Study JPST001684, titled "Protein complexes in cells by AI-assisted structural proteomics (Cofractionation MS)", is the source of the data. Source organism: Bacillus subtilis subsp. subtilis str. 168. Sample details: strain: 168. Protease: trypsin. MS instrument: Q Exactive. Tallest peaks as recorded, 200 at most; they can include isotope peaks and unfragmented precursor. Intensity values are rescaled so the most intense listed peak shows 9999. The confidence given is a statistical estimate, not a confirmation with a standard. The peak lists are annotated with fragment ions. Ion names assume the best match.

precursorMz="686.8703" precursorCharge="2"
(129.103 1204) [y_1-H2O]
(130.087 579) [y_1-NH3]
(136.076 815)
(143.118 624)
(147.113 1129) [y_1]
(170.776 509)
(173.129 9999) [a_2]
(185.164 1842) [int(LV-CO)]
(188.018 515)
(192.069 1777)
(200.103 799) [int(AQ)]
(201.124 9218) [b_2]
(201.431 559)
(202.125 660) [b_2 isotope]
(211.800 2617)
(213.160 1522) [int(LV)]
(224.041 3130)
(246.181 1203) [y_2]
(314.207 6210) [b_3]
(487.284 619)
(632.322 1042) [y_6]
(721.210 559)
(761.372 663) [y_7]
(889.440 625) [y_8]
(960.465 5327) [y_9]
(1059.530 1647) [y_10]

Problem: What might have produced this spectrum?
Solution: SILVAQEAAEDVK - 0.99

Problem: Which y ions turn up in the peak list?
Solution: y1, y2, y6, y7, y8, y9 and y10.

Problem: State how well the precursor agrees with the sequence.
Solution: The calculated value is m/z 686.8696, and the resulting error is +1.1 ppm.

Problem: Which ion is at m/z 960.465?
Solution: m/z 960.465 is assigned as y_9, that is, the last 9 residues (AQEAAEDVK), charge 1+.